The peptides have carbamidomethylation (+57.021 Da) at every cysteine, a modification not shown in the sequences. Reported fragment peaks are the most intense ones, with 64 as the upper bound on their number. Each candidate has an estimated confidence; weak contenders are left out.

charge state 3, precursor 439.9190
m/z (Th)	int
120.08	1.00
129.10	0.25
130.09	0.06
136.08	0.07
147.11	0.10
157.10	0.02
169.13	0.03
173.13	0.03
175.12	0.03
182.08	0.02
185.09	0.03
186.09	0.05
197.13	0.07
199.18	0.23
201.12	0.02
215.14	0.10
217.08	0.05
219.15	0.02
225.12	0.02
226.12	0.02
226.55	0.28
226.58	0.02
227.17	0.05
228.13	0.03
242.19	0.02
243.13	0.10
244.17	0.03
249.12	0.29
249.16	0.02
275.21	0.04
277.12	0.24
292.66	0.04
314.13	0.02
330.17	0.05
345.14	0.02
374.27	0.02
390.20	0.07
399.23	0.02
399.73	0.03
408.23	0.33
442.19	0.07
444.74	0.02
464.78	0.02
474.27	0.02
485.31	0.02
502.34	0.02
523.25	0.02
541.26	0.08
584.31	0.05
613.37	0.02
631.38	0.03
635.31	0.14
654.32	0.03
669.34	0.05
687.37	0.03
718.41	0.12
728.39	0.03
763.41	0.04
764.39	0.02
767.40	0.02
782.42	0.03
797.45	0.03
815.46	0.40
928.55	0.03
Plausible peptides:
1. FEIIPSEQVKK (very strong)
Mods: none; Mass error: +0.9 ppm; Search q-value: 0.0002; Protein match: 2-oxoacid:acceptor oxidoreductase, alpha subunit (Ferpe_0301, H9UA99); Organism: Fervidobacterium pennivorans; Measured neutral mass: 1316.735 Da; Stretches of unproven order: F1-E2
Fragment annotation:
* 120.08 = imm F
* 129.10 = y(1)-H2O
* 130.09 = y(1)-NH3
* 147.11 = y(1)
* 157.10 = int. PS-CO
* 185.09 = int. PS
* 199.18 = int. II-CO
* 215.14 = int. EI-CO
* 217.08 = int. SE
* 225.12 = int. EI-H2O
* 227.17 = int. II
* 228.13 = int. QV
* 243.13 = int. EI
* 249.12 = a(2)
* 275.21 = y(2)
* 277.12 = b(2)
* 314.13 = int. PSE
* 345.14 = int. SEQ
* 374.27 = y(3)
* 390.20 = b(3)
* 399.23 = y(7)-H2O²⁺
* 408.23 = y(7)²⁺
* 442.19 = int. PSEQ
* 464.78 = y(8)²⁺
* 502.34 = y(4)
* 541.26 = int. PSEQV
* 613.37 = y(5)-H2O
* 631.38 = y(5)
* 687.37 = b(6)
* 718.41 = y(6)
* 797.45 = y(7)-H2O
* 815.46 = y(7)
* 928.55 = y(8)

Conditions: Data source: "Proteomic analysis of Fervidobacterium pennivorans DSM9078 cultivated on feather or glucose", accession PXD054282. The sample comes from Fervidobacterium pennivorans DSM 9078. The sample: strain: DSM 9078; genome: CP003260. The proteins were cleaved with trypsin. The measurements were made on Orbitrap Exploris 480.